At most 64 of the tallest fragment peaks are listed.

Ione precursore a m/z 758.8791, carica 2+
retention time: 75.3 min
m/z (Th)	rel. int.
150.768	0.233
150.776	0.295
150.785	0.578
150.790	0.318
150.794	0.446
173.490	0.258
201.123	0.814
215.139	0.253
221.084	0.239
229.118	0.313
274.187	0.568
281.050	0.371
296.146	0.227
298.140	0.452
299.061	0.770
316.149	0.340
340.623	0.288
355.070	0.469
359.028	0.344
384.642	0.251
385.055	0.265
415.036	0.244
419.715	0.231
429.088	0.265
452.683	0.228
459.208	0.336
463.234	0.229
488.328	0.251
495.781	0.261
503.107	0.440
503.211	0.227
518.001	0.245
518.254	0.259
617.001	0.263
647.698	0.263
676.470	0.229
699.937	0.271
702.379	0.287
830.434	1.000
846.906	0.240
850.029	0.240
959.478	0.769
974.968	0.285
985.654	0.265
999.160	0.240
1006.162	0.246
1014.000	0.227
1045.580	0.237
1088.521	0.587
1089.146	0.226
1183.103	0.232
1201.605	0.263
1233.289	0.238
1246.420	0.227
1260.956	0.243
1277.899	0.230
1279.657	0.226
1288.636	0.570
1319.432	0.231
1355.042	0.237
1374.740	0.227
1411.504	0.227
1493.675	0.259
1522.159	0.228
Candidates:
- VESLEEAGALEDVR (prob. 0.99)
Molecular formula: C63H105N17O26
Matched intensity: 31%
Organism: Chlamydomonas reinhardtii
Order not shown by the fragments: V1-E2, A7-G8, A9-L10, E11-D12, V13-R14
Annotated peaks:
ion	m/z
a2	201.123
b2	229.118
y2	274.187
b3-H2O	298.140
b3	316.149
ESLE internal	459.208
y4	518.254
y6	702.379
y8	830.434
y9	959.478
y10	1088.521
y11	1201.605
y12	1288.636

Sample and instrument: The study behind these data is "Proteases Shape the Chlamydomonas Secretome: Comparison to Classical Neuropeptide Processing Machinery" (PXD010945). The sample was taken from Chlamydomonas reinhardtii. Soluble secretome of mating Chlamydomonas reinhardtii gametes (plus and minus mixed) was analysed to find proteases and cleaved extracellular matrix proteins such as pherophorins. Proteins were fractionated by SDS-PAGE gel slices and identified by LC-MS/MS. Runs are replicate secretome preparations without a comparison between conditions. Experimental condition: material: soluble secretome of mating gametes; extract: SDS-PAGE gel slice, tryptic digest. Enzyme: trypsin. Acquisition instrument: Orbitrap Fusion.